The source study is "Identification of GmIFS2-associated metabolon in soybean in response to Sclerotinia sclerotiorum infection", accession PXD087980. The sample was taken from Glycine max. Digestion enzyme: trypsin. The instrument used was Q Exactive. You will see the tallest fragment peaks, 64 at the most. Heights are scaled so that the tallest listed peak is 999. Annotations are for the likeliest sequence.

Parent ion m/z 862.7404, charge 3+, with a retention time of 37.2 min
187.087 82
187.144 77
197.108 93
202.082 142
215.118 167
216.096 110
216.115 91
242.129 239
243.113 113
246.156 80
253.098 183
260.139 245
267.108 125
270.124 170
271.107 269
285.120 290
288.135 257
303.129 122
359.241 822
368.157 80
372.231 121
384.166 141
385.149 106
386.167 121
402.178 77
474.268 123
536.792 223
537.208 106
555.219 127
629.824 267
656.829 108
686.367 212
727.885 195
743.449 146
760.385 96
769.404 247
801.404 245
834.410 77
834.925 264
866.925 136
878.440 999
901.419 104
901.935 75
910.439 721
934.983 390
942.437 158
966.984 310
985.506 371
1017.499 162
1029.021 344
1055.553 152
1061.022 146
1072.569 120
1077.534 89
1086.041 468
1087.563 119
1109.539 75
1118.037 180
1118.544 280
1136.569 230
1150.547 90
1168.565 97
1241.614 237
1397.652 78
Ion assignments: 246.156 is y2, 359.241 is y3, 474.268 is y4, 743.449 is y6, 372.231 is y6^2+, 1072.569 is y9, 536.792 is y9^2+, 629.824 is y11^2+, 686.367 is y12^2+, 942.437 is y16^2+, 288.135 is b2, 402.178 is b3, 1055.553 is y9-NH3, 1241.614 is y11-NH3, 910.439 is y16-CH4SO^2+, 270.124 is b2-H2O, 384.166 is b3-H2O, 385.149 is b3-NH3, 260.139 is a2, 285.120 is int(TNS-H2O), 303.129 is int(TNS)
Leading candidate: WTNSTISM[+15.9949]M[+15.9949]MLGEAEEIRDIAR - possible; WTNSTISM[+15.9949]MM[+15.9949]LGEAEEIRDIAR - unlikely; WTNSTISMM[+15.9949]M[+15.9949]LGEAEEIRDIAR - unlikely